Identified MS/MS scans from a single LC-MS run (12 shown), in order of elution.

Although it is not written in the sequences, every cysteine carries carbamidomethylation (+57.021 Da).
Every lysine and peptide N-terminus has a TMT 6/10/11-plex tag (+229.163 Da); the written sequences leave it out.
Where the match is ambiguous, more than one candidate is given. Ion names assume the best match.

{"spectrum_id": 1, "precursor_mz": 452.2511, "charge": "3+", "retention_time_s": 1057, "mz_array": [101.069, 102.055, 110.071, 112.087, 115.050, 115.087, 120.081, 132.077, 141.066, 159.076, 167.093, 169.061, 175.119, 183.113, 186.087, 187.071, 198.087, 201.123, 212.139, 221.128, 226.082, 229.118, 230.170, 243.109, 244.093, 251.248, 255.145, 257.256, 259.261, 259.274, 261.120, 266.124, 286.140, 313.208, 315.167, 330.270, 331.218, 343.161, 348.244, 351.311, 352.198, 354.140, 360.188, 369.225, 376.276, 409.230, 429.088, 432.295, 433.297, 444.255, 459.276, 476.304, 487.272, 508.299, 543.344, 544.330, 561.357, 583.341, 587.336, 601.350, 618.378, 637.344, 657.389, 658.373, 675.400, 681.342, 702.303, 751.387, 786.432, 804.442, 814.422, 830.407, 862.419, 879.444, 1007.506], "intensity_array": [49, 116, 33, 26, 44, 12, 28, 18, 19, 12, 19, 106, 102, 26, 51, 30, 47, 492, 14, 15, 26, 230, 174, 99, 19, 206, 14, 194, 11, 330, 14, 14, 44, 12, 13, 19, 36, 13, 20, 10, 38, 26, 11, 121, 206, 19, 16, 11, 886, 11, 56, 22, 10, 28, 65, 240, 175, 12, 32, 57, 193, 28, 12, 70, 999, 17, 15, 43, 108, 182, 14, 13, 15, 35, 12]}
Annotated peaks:
175.119  y1
369.225  y3
331.218  b1
459.276  b2
587.336  b3
255.145  y2-NH3
352.198  y3-NH3
508.299  y4-NH3
637.344  y5-NH3
751.387  y6-NH3
879.444  y7-NH3
1007.506  y8-NH3
102.055  E immonium
112.087  R-NH3 immonium
230.170  cleaved tag
Interpretation: TQQNERPPR - 90%
Calculated mass: 1353.7316 Da
Intensity explained: 13%
Neutral mass: 1353.731 Da
Stretches of unproven order: N4-R6

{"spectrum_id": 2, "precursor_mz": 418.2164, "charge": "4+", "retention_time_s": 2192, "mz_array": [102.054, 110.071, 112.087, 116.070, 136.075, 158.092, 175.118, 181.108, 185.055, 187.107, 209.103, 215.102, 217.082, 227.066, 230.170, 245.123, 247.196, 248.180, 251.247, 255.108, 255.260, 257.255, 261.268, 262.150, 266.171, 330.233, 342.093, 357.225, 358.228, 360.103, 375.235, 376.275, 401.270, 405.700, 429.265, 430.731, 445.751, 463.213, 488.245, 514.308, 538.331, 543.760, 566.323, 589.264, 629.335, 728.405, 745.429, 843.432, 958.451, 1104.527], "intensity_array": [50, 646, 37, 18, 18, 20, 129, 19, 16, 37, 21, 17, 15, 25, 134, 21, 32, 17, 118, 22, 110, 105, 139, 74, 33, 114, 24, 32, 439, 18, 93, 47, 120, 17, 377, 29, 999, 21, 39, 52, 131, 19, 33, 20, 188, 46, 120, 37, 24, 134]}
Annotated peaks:
175.118  y1
262.150  y2
375.235  y3
266.171  y4(2+)
745.429  y6
430.731  y7(2+)
488.245  y8(2+)
1104.527  y9
358.228  b1
429.265  b2
566.323  b3
405.700  b5(2+)
463.213  b6(2+)
158.092  y1-NH3
245.123  y2-NH3
357.225  y3-H2O
514.308  y4-NH3
629.335  y5-NH3
728.405  y6-NH3
843.432  y7-NH3
958.451  y8-NH3
543.760  y9-H2O(2+)
330.233  a1
401.270  a2
538.331  a3
181.108  int. AH-CO
187.107  int. DV-CO
209.103  int. AH
215.102  int. DV
342.093  int. EDD-H2O
360.103  int. EDD
102.054  E immonium
110.071  H immonium
112.087  R-NH3 immonium
230.170  cleaved tag
Interpretation: QAHEDDVDRLSR - 99%
Calculated mass: 1668.8383 Da
Intensity explained: 66%
Neutral mass: 1668.836 Da
Stretches of unproven order: V7-D8

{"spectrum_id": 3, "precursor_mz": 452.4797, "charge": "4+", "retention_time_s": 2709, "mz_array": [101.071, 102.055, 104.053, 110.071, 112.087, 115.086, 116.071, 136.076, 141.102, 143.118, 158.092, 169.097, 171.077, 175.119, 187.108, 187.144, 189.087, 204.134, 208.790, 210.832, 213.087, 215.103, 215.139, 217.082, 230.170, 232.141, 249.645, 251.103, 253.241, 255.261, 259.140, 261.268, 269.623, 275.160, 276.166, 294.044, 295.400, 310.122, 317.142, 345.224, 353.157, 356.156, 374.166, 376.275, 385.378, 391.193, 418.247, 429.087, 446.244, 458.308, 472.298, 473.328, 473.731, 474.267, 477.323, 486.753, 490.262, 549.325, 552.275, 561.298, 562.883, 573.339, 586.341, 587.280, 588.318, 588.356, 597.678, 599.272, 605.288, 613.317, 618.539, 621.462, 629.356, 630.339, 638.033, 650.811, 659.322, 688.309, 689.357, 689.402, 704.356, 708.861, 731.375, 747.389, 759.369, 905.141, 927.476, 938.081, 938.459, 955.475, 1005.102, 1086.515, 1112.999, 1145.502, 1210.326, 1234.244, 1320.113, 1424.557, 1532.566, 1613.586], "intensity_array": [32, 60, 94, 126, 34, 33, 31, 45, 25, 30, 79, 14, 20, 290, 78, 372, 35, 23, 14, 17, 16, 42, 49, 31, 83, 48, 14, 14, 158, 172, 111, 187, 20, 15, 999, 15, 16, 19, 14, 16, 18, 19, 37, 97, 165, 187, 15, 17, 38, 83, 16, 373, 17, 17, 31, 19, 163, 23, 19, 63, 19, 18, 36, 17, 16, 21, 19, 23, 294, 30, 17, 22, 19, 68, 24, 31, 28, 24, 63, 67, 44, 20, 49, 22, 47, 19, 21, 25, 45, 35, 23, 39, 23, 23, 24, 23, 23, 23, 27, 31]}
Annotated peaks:
175.119  y1
276.166  y2
391.193  y3
490.262  y4
605.288  y5
704.356  y6
630.339  b3
486.753  b6(2+)
552.275  b7(2+)
659.322  b9(2+)
708.861  b10(2+)
158.092  y1-NH3
259.140  y2-NH3
374.166  y3-NH3
587.280  y5-H2O
249.645  b2-NH3(2+)
613.317  b3-NH3
955.475  b6-NH3
1086.515  b7-NH3
650.811  b9-NH3(2+)
187.108  int. VD-CO
189.087  int. DT-CO
215.103  int. VD
217.082  int. DT
102.055  E immonium
104.053  M immonium
112.087  R-NH3 immonium
230.170  cleaved tag
Interpretation: REDRGEMVDVDTR - 99%
Calculated mass: 1805.8893 Da
Intensity explained: 47%
Neutral mass: 1805.890 Da
Stretches of unproven order: R1-D3, R4-E6

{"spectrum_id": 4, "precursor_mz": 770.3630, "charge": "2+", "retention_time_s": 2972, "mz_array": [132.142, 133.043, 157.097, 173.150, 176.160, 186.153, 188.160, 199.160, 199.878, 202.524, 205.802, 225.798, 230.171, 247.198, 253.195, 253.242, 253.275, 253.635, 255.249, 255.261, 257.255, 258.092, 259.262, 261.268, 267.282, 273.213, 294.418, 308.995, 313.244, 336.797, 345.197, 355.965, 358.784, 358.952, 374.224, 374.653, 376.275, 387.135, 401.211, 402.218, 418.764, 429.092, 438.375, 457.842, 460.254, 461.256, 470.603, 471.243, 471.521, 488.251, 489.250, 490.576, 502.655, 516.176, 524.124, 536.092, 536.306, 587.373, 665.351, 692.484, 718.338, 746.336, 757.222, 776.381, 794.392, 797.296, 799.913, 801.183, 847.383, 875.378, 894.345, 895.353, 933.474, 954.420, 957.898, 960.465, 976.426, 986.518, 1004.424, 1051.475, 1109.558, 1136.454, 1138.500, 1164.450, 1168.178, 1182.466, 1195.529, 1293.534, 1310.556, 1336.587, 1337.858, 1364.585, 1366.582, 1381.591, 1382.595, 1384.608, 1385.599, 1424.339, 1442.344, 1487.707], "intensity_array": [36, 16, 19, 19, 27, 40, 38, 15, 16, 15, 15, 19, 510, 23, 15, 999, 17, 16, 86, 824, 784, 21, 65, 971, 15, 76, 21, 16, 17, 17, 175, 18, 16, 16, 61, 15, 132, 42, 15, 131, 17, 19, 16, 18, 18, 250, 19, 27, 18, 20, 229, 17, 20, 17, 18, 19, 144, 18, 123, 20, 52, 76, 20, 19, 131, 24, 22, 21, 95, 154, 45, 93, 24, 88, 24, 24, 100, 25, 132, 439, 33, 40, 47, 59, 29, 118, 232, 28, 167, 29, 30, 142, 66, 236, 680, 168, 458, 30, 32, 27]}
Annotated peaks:
376.275  y1
536.306  y2
665.351  y3
794.392  y4
954.420  y5
1051.475  y6
1138.500  y7
1195.529  y8
345.197  b1
402.218  b2
489.250  b3
746.336  b5
875.378  b6
1004.424  b7
1164.450  b8
776.381  y4-H2O
471.243  b3-H2O
374.224  a2
461.256  a3
718.338  a5
847.383  a6
976.426  a7
1136.454  a8
387.135  int. PCE
516.176  int. PCEE
133.043  C(cam) immonium
230.171  cleaved tag
Interpretation: DGSPCEECK - 99%
Calculated mass: 1538.7111 Da
Intensity explained: 33%
Neutral mass: 1538.711 Da
Stretches of unproven order: none

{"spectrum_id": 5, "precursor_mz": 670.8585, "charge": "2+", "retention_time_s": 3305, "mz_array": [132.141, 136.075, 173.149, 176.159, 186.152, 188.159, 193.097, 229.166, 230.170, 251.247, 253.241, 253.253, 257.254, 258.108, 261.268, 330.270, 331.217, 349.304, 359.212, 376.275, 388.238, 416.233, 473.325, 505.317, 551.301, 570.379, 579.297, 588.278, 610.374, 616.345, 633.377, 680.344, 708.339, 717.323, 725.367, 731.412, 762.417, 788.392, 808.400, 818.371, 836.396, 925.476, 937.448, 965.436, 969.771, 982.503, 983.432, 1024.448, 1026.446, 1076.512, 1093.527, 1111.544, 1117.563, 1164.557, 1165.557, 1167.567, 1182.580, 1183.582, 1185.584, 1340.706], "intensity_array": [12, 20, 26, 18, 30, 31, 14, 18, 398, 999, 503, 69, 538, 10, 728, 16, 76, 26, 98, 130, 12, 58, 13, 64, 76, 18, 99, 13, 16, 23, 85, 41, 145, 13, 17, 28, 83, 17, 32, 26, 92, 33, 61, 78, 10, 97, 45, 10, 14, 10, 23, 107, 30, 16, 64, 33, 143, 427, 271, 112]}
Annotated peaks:
376.275  y1
505.317  y2
633.377  y3
762.417  y4
925.476  y5
982.503  y6
359.212  b1
416.233  b2
579.297  b3
708.339  b4
836.396  b5
965.436  b6
616.345  y3-NH3
331.217  a1
388.238  a2
551.301  a3
680.344  a4
808.400  a5
937.448  a6
1340.706  p
136.075  Y immonium
230.170  cleaved tag
Interpretation: EGYEQEK - 99%
Calculated mass: 1339.7025 Da
Intensity explained: 30%
Neutral mass: 1339.702 Da
Stretches of unproven order: none

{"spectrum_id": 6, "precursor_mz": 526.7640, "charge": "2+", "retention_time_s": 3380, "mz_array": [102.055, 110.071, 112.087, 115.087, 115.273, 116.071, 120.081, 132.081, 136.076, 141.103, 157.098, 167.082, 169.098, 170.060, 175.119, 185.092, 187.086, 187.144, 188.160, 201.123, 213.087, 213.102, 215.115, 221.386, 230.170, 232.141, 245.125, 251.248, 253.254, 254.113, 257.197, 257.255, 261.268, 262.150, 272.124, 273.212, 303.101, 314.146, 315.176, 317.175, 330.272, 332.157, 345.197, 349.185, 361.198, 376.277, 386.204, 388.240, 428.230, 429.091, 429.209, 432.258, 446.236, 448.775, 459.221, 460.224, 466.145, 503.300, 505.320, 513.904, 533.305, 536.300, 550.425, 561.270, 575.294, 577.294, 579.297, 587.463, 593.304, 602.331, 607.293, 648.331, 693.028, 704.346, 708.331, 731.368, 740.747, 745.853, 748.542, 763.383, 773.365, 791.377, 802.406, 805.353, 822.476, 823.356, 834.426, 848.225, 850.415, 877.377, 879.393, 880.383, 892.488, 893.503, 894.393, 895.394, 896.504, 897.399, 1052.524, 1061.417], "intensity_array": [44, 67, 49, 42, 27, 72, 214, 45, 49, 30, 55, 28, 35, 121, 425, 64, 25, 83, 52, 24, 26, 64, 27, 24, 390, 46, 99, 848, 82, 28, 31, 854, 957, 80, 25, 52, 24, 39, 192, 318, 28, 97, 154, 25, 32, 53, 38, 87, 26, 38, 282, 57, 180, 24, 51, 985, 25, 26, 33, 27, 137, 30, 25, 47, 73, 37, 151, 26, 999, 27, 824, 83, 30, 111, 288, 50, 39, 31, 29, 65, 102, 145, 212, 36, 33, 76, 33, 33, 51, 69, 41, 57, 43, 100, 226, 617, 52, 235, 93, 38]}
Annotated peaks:
175.119  y1
262.150  y2
349.185  y3
446.236  y4
593.304  y5
708.331  y6
345.197  b1
460.224  b2
607.293  b3
704.346  b4
791.377  b5
245.125  y2-NH3
332.157  y3-NH3
428.230  y4-H2O
429.209  y4-NH3
575.294  y5-H2O
773.365  b5-H2O
579.297  a3
763.383  a5
1052.524  p
254.113  int. PSS-H2O
272.124  int. PSS
112.087  R-NH3 immonium
120.081  F immonium
230.170  cleaved tag
Interpretation: DDFPSSR - 99%
Calculated mass: 1051.5137 Da
Intensity explained: 44%
Neutral mass: 1051.513 Da
Stretches of unproven order: none

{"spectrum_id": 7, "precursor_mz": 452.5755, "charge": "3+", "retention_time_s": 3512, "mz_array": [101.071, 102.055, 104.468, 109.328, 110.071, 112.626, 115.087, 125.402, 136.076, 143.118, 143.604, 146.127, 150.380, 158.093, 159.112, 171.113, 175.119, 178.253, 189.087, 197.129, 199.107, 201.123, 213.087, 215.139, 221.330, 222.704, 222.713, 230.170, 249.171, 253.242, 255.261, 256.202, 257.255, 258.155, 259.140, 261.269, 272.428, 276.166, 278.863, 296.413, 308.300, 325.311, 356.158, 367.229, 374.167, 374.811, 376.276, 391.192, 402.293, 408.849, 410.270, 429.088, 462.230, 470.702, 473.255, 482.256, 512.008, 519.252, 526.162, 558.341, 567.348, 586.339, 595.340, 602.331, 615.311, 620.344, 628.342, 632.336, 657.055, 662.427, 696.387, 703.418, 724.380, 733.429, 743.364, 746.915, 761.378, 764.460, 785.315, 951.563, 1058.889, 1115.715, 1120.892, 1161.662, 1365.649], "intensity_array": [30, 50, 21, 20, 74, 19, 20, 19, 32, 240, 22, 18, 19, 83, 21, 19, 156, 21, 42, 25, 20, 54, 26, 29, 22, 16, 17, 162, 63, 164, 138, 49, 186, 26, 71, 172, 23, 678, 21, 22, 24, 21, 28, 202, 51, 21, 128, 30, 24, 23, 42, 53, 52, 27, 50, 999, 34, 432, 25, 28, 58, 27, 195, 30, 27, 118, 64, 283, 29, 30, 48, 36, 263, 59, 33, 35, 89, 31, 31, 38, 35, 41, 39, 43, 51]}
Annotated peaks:
175.119  y1
276.166  y2
391.192  y3
462.230  y4
519.252  y5
632.336  y6
761.378  y7
367.229  b1
482.256  b2
595.340  b3
724.380  b4
158.093  y1-NH3
258.155  y2-H2O
259.140  y2-NH3
374.167  y3-NH3
615.311  y6-NH3
743.364  y7-H2O
567.348  a3
696.387  a4
143.118  int. IG-CO
171.113  int. IG
102.055  E immonium
110.071  H immonium
230.170  cleaved tag
Interpretation: HDIEIGADTR - 99%
Calculated mass: 1354.7044 Da
Intensity explained: 62%
Neutral mass: 1354.705 Da
Stretches of unproven order: none

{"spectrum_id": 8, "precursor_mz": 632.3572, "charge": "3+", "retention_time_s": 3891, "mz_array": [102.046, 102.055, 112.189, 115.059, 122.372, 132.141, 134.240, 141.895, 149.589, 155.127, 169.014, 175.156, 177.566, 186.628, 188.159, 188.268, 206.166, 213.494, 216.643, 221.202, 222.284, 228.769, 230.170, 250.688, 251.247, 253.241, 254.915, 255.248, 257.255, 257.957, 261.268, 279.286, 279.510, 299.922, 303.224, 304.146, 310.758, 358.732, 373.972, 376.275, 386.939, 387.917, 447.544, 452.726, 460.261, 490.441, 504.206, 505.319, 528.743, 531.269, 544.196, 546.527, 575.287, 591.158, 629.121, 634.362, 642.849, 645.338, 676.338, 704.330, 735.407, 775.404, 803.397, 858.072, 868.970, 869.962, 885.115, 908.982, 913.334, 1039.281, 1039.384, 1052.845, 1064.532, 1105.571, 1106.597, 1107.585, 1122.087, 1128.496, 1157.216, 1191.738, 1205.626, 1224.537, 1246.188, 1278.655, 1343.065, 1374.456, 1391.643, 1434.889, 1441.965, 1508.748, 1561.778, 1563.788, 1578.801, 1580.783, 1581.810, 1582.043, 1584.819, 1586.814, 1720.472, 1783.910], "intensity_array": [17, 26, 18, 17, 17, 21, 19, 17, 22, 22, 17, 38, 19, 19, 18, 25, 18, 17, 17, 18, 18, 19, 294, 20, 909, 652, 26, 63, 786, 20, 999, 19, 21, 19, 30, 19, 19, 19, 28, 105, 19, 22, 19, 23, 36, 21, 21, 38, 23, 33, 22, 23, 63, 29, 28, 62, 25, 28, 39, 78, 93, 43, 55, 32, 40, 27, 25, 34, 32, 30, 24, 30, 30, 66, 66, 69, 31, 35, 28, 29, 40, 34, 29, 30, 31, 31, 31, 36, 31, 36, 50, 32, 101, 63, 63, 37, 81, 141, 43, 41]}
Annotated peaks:
376.275  y1
505.319  y2
634.362  y3
735.407  y4
1191.738  y6
460.261  b2
575.287  b3
704.330  b4
803.397  b5
303.224  a1
676.338  a4
775.404  a5
102.055  E immonium
230.170  cleaved tag
Interpretation: TEDEVKTEEK - 90%
Calculated mass: 1894.0504 Da
Intensity explained: 14%
Neutral mass: 1894.050 Da
Stretches of unproven order: T1-E2

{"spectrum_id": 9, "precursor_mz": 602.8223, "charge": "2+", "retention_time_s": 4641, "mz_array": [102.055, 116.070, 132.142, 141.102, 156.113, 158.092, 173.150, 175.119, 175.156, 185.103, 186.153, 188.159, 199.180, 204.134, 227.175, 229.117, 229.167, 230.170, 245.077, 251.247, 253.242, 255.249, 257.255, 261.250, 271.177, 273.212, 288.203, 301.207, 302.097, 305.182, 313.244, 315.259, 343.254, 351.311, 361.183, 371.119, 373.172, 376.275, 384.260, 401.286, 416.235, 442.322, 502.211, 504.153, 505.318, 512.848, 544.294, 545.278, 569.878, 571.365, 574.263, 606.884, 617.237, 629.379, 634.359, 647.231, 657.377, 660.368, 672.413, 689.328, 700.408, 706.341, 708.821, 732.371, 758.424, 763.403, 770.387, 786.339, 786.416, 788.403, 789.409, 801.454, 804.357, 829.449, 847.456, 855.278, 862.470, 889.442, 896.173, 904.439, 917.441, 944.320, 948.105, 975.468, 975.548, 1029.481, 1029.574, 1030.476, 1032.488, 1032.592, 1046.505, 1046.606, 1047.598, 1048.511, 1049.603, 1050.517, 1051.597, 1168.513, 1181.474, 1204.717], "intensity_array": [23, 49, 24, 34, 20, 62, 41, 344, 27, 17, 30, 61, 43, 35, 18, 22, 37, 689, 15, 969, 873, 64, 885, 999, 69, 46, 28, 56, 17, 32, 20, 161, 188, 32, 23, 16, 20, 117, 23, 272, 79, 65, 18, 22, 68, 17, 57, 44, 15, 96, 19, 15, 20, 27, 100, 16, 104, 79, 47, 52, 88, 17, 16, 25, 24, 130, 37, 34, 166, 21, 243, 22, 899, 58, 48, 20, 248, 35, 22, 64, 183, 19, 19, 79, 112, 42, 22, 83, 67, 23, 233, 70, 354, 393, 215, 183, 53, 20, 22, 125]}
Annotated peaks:
175.119  y1
288.203  y2
401.286  y3
660.368  y6
789.409  y7
904.439  y8
301.207  b1
416.235  b2
545.278  b3
689.328  b5
804.357  b6
917.441  b7
158.092  y1-NH3
271.177  y2-NH3
384.260  y3-NH3
786.339  b6-H2O
273.212  a1
889.442  a7
302.097  int. DEG
373.172  int. GSDL
102.055  E immonium
230.170  cleaved tag
Interpretation: ADEGSDLIR - 99%
Calculated mass: 1203.6298 Da
Intensity explained: 28%
Neutral mass: 1203.630 Da
Stretches of unproven order: G4-S5

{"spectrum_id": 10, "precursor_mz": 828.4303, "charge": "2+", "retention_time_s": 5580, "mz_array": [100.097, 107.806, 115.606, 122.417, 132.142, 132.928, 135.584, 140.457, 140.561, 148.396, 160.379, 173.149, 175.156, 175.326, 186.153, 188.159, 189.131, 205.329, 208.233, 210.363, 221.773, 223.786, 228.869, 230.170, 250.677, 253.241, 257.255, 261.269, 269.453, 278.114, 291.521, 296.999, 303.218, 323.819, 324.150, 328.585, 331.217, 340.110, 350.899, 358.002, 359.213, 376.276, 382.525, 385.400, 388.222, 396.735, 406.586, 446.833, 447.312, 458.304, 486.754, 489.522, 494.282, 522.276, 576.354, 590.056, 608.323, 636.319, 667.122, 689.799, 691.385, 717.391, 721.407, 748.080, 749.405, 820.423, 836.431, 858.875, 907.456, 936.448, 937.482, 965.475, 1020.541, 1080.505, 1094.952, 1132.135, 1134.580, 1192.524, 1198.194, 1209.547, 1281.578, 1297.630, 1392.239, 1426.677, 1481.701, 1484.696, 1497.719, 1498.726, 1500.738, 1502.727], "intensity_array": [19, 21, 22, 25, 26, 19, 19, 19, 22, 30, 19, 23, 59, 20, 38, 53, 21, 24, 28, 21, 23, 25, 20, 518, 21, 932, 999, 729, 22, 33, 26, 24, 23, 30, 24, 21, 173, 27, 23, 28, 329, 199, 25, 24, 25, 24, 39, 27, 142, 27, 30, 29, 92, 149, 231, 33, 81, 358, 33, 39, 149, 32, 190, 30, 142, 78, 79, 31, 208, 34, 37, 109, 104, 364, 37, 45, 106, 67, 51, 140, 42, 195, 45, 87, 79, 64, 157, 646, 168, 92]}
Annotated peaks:
376.276  y1
447.312  y2
576.354  y3
691.385  y4
820.423  y5
907.456  y6
1020.541  y7
1134.580  y8
359.213  b1
522.276  b2
636.319  b3
749.405  b4
836.431  b5
965.475  b6
1080.505  b7
1209.547  b8
1192.524  b8-NH3
331.217  a1
494.282  a2
608.323  a3
721.407  a4
937.482  a6
230.170  cleaved tag
Interpretation: EYNLSEDEAK - 99%
Calculated mass: 1654.8456 Da
Intensity explained: 41%
Neutral mass: 1654.846 Da
Stretches of unproven order: none

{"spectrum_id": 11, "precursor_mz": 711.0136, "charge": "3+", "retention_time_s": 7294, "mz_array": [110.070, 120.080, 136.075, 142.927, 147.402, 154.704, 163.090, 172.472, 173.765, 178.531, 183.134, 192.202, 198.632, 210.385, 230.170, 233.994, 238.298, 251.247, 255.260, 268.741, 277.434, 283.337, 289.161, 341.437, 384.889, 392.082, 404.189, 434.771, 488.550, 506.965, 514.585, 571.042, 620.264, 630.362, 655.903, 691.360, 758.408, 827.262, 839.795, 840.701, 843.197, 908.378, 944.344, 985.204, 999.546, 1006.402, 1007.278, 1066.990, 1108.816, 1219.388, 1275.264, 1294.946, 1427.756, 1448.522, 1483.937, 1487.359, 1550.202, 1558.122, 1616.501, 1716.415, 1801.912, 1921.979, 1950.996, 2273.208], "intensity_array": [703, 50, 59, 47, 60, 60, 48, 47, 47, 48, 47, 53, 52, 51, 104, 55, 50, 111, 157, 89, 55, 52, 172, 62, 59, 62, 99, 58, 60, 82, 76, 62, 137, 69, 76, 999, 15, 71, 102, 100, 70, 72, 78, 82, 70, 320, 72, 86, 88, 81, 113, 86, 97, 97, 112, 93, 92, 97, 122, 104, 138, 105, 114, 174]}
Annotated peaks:
289.161  y2
404.189  y3
620.264  y5
1006.402  y9
691.360  b4
110.070  H immonium
120.080  F immonium
230.170  cleaved tag
Interpretation: QAFDHALLAAEDTDDNR - 90%
Calculated mass: 2130.0181 Da
Intensity explained: 37%
Neutral mass: 2130.019 Da
Stretches of unproven order: Q1-D4, H5-L8, A9-D12, T13-D14, N16-R17

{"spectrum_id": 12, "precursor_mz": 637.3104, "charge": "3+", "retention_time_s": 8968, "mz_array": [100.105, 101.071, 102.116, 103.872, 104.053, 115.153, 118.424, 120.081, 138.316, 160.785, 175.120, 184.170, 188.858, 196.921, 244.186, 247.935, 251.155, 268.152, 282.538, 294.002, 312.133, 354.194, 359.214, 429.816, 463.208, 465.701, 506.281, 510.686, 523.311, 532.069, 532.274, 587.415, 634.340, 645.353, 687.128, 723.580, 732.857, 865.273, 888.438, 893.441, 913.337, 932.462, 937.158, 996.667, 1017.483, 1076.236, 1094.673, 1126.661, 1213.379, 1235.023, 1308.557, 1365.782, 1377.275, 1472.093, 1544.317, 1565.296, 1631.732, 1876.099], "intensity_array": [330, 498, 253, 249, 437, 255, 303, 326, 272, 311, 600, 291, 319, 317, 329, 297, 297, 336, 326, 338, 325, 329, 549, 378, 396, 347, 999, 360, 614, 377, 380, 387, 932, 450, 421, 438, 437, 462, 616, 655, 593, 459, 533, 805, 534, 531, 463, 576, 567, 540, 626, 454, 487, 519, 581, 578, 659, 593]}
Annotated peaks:
175.120  y1
532.274  y4
645.353  y5
888.438  y7
1017.483  y8
359.214  b1
506.281  b2
634.340  b3
893.441  b5
101.071  Q immonium
104.053  M immonium
120.081  F immonium
Interpretation: EFQQMEENLDEIR - 99%
Calculated mass: 1908.9090 Da
Intensity explained: 26%
Neutral mass: 1908.909 Da
Stretches of unproven order: Q4-M5, E7-N8, D10-I12

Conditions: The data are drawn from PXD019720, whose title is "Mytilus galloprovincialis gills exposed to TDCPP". Sample species: Mytilus galloprovincialis. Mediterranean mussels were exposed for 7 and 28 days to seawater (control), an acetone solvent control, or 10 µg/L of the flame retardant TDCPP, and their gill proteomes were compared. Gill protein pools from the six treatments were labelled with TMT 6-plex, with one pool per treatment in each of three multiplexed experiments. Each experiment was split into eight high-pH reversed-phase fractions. Sample conditions: run type: fraction series; material: gills; mixed conditions: control, solvent control (acetone) and TDCPP 10 µg/L at 7 and 28 days; extract: high pH reversed-phase peptide fraction; fraction: fraction 1. The sample was digested using trypsin. Run on LTQ Orbitrap Elite.